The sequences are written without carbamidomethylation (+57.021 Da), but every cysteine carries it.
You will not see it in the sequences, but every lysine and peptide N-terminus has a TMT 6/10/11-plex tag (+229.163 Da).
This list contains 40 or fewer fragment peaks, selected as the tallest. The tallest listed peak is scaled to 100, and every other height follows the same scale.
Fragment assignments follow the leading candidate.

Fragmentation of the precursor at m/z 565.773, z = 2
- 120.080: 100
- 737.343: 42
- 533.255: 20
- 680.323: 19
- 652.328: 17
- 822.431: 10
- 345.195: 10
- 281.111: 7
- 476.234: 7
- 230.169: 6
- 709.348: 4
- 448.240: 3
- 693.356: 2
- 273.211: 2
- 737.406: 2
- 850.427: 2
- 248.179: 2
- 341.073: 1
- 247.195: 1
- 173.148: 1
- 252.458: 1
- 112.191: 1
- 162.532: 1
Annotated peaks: 281.111 y2 +FD | 345.195 b1 +D | 476.234 b2 +M | 533.255 b3 +G | 680.323 b4 +F | 737.343 b5 +G | 850.427 b6 +L | 448.240 a2 | 652.328 a4 | 709.348 a5 | 822.431 a6 | 120.080 imm(F) | 230.169 intact tag
Rank 1: DMGFGLFD
Confidence in the match: 0.99
Mods: only the fixed ones; Molecular formula: C49[13C]4H76N9[15N]O15S; Explained intensity: 94%; Bonds covered: 6 of 7; Cleavage: one end was not made by the enzyme; Stretches of unproven order: F7-D8

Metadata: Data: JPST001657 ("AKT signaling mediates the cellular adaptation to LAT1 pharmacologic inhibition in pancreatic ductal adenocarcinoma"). Sample from Homo sapiens. The digesting enzyme was trypsin. Instrument used: Q Exactive.